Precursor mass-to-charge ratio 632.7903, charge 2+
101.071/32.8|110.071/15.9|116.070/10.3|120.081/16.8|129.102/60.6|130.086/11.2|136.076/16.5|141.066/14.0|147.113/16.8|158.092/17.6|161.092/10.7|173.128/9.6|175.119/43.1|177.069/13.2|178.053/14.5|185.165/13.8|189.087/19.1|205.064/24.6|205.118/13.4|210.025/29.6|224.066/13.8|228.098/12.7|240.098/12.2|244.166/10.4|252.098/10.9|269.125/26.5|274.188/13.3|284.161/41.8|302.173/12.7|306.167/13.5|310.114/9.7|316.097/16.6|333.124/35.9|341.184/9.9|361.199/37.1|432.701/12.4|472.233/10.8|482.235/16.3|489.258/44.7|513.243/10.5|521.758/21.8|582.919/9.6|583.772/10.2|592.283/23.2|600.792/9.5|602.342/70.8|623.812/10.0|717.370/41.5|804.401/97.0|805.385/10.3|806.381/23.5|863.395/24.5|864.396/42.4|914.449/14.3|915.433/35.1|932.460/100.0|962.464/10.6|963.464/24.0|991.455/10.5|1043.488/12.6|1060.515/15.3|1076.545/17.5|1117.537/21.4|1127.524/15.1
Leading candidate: M[+15.9949]GQQSDIQWR, probability 99%
Mods: oxidation on M1 | Chemical formula: C52H81N17O18S | Calculated mass: 1263.5666 Da | Precursor error: -0.5 ppm | Bond coverage: 9 of 9 | Source protein: E3 SUMO-protein ligase RanBP2 (Ranbp2, Q9ERU9) | Taxon: Mus musculus
What each peak is: imm(Q) at 101.071, b2-CH4SO at 141.066, y1-NH3 at 158.092, y1 at 175.119, a2 at 177.069, b2 at 205.064, b3-CH4SO at 269.125, b3-NH3 at 316.097, b3 at 333.124, y2 at 361.199, y3-NH3 at 472.233, y3 at 489.258, y8-H2O^2 at 521.758, precursor-CH4SO^2 at 600.792, y4 at 602.342, y5 at 717.370, y6 at 804.401, y7-H2O at 914.449, y7-NH3 at 915.433, y7 at 932.460, y8-NH3 at 1043.488, y8 at 1060.515, y9 at 1117.537

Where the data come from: The sample analysed here came from Mus musculus. The protease used was trypsin. Instrument = Orbitrap Eclipse; fragmentation = HCD.